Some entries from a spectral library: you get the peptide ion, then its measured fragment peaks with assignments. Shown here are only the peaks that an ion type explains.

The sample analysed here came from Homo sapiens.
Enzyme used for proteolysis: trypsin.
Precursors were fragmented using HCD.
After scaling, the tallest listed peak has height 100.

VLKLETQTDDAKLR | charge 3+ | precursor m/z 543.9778
  101.071 | 34 imm(Q)
  102.055 | 15 imm(E)
  175.119 | 55 y1
  185.165 | 100 a2
  213.160 | 28 b2
  215.139 | 26 internal LE-28
  230.113 | 16 internal TQ
  242.186 | 28 internal LK
  243.133 | 36 internal LE
  244.168 | 43 y4^2
  288.203 | 24 y2
  301.684 | 15 y5^2
  359.198 | 11 y6^2
  409.721 | 11 y7^2
  416.298 | 17 y3
  454.338 | 12 b4
  465.242 | 16 y8-17^2
  473.260 | 34 y12^3
  487.335 | 37 y4
  515.267 | 24 y9-18^2
  524.276 | 29 y9^2
  579.792 | 23 y10-18^2
  588.795 | 22 y10^2
  602.362 | 39 y5
  636.334 | 16 y11-18^2
  645.339 | 50 y11^2
  700.380 | 16 y12-18^2
  709.386 | 86 y12^2
  717.388 | 51 y6
  765.924 | 11 y13^2
  800.431 | 11 y7-18
  818.436 | 52 y7
  946.499 | 14 y8
  1047.544 | 32 y9
  1176.579 | 19 y10
Confidence: 99%